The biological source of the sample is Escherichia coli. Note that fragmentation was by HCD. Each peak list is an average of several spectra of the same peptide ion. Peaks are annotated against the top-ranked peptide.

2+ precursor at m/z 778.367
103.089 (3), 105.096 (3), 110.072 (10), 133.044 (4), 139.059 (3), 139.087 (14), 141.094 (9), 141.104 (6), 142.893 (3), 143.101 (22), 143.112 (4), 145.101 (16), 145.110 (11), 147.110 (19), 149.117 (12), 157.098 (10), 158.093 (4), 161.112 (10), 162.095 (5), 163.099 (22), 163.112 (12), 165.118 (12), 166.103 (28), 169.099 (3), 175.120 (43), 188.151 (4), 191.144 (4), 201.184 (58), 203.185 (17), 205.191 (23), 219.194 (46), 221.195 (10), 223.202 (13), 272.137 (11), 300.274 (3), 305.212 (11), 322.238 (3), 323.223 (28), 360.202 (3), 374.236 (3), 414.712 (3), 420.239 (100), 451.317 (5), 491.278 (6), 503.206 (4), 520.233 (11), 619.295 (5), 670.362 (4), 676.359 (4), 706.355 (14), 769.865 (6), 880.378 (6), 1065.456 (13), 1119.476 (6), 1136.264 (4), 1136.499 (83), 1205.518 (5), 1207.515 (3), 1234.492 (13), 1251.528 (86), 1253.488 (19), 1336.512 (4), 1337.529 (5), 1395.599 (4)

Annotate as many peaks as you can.
y1+ +R (175.120), y3+ +AN (360.202), y4+ +C[+57.0215] (520.233), y5+ +V (619.295), y7+ +TC[+57.0215] (880.378), y9+ +GQ (1065.456), y10+ +A (1136.499), b1+ +[+304.2054]-N[+0.9840] (420.239), b2+ +A (491.278), b4+ +GQ (676.359), y1-NH3+ (158.093), y2-NH3+ (272.137), y4-NH3+ (503.206), y10-NH3+ (1119.476), precursor-NH3++ (769.865), imm. C(cam) (133.044), whole tag (305.212)

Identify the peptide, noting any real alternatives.
[+304.2054]-N[+0.9840]AGQTC[+57.0215]VC[+57.0215]ANR (99%)

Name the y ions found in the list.
y1, y3, y4, y5, y7, y9 and y10.

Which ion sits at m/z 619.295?
That peak, m/z 619.295, is y5+: the last 5 residues (VCANR), charge 1+.

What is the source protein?
Succinate-semialdehyde dehydrogenase [NADP(+)] GabD (gabD, P25526), residues 284 to 294.

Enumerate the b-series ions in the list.
b1, b2 and b4.